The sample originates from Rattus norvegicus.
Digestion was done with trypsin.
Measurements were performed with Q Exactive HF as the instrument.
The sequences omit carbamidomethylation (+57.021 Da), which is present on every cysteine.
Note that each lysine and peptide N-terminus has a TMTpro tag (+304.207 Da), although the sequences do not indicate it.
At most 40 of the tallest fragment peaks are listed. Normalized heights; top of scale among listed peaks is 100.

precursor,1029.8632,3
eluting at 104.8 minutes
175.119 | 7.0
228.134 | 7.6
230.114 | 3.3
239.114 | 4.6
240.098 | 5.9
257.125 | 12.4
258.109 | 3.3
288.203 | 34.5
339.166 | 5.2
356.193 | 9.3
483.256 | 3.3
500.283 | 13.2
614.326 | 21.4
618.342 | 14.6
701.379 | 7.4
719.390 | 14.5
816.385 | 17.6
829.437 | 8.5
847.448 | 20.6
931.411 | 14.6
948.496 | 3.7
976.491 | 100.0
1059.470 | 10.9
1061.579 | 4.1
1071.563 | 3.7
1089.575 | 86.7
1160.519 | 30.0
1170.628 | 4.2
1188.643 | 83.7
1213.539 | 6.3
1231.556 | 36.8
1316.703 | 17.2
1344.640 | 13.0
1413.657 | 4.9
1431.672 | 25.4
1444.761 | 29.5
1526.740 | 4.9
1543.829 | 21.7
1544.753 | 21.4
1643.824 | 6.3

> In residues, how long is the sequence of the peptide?
Length: 25 residues.

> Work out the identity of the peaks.
175.12 [y_1], 228.13 [int(VQ)], 230.11 [int(TQ)], 240.10 [int(QE-H2O)], 257.13 [int(QQ)], 258.11 [int(QE)], 288.20 [y_2], 356.19 [int(VQQ)], 483.26 [y_4-NH3], 500.28 [y_4], 614.33 [y_5], 618.34 [b_3], 701.38 [b_4-H2O], 719.39 [b_4], 816.39 [y_7], 829.44 [b_5-H2O], 847.45 [b_5], 931.41 [y_8], 948.50 [a_6], 976.49 [b_6], 1059.47 [y_9], 1061.58 [a_7], 1071.56 [b_7-H2O], 1089.58 [b_7], 1160.52 [y_10], 1170.63 [b_8-H2O], 1188.64 [b_8], 1213.54 [y_11-H2O], 1231.56 [y_11], 1316.70 [b_9], 1344.64 [y_12], 1413.66 [y_13-H2O], 1431.67 [y_13], 1444.76 [b_10], 1526.74 [y_14-H2O], 1543.83 [b_11], 1544.75 [y_14], 1643.82 [y_15]

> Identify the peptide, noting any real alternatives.
PSETQELVQQVLSLATQDSDNPDLR
Confidence in the match: 95%
Other contenders: none

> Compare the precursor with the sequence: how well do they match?
-0.5 ppm, based on a calculated m/z of 1029.8637.